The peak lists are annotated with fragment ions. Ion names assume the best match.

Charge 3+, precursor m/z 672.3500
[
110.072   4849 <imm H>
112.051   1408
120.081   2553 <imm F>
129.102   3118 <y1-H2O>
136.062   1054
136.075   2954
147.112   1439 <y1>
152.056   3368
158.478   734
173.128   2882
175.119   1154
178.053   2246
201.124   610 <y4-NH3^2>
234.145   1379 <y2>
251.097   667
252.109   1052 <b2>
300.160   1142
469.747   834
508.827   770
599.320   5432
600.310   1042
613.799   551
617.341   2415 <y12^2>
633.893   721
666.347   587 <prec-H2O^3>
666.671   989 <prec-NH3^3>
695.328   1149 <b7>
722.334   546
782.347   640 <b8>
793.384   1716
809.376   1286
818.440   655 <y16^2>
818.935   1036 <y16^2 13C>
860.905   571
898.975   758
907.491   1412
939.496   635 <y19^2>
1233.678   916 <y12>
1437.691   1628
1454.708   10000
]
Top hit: HNGAPAFSPDGSKLAFALSK
Chance of being right: 0.90
Modified residues: none; Precursor mass error: +0.5 ppm; Intensity explained: 35%; Bonds covered: 7 of 19; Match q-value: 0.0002; Precursor neutral mass: 2014.028 Da; Stretches of unproven order: G3-A4, P5-F7, P9-L18

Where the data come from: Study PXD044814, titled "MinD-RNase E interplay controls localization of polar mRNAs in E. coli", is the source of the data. Sample organism: Escherichia coli. Recorded for this sample: strain: chi1488 (minicell-producing); material: minicells (cell poles); extract: anti-GFP pull-down of MS2-GFP-bound RNA, on-bead tryptic digest. Protein digestion was performed with trypsin. Acquisition instrument: Q Exactive Plus. Processing: isotope clusters collapsed and converted to charge 1; other peaks left as measured.